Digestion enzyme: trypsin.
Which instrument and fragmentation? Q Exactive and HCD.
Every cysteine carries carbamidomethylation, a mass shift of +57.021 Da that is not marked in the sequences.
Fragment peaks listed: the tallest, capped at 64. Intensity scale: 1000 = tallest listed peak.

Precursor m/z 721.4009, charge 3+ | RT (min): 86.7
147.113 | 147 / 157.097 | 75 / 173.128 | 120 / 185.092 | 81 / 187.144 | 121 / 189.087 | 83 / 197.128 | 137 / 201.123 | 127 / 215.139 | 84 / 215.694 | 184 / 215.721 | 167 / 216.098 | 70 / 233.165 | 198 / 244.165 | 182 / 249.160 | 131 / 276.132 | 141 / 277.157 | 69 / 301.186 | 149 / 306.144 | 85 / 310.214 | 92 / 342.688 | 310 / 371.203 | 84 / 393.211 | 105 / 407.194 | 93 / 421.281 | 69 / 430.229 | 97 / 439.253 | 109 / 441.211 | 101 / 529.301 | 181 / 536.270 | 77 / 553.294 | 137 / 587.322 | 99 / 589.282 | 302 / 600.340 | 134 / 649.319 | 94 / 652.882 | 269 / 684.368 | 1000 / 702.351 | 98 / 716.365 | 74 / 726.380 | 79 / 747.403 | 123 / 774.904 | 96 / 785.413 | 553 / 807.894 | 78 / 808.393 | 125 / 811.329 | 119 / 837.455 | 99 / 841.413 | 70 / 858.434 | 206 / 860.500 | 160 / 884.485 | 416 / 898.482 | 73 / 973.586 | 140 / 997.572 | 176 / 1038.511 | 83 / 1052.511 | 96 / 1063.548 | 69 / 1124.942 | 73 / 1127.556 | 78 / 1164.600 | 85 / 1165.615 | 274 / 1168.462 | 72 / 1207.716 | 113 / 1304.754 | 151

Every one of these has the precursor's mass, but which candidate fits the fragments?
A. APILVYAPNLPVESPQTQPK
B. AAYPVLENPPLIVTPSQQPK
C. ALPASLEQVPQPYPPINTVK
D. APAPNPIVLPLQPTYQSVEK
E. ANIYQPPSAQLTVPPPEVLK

Which one? B, AAYPVLENPPLIVTPSQQPK. Matched b and y ions: 4 for A, 15 for B, 1 for C, 1 for D and 1 for E.

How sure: confident, 99%
Fragment annotation: 147.113 (y1), 244.165 (y2), 587.322 (y5), 684.368 (y6), 342.688 (y6 2+), 785.413 (y7), 393.211 (y7 2+), 884.485 (y8), 997.572 (y9), 1207.716 (y11), 1304.754 (y12), 652.882 (y12 2+), 306.144 (b3), 858.434 (b8), 1165.615 (b11), 726.380 (b7-H2O), 841.413 (b8-NH3), 157.097 (PS-CO internal), 173.128 (VT-CO internal), 185.092 (PS internal), 197.128 (PV internal), 201.123 (VT internal), 216.098 (SQ internal), 310.214 (PVL internal), 421.281 (PPLI internal), 439.253 (PVLE internal), 441.211 (PSQQ internal), 553.294 (PVLEN internal)